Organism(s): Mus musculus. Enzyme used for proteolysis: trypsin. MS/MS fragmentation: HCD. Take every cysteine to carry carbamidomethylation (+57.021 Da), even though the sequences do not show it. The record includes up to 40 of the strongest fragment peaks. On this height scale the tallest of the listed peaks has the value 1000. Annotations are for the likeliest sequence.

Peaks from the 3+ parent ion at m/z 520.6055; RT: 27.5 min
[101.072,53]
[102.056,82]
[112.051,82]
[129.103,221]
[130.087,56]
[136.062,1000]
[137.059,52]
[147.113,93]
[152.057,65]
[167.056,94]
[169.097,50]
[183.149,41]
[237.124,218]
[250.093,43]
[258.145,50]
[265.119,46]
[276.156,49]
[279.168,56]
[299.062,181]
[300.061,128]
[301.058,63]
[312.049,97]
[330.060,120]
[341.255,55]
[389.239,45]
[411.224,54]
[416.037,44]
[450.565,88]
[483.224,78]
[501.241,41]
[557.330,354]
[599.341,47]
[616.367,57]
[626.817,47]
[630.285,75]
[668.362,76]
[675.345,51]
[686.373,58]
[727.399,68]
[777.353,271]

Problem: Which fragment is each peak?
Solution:
147.113,y1
276.156,y2
389.239,y3
557.330,y5
279.168,y5(2+)
686.373,y6
341.255,b3
599.341,b5
727.399,b6
129.103,y1-H2O
130.087,y1-NH3
258.145,y2-H2O
668.362,y6-H2O
411.224,int(EPAL)
101.072,immonium Q
102.056,immonium E

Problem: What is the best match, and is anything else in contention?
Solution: KVIEEQM(ox)EPALEK (99%)

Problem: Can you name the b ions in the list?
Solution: b3, b5 and b6.

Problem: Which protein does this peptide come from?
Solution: Leucine-rich PPR motif-containing protein, mitochondrial (Lrpprc, Q6PB66), residues 1222 to 1234.

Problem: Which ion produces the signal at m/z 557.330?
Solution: It is y5 at m/z 557.330: the last 5 residues (PALEK), charge 1+.

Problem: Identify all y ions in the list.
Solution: y1, y2, y3, y5 and y6.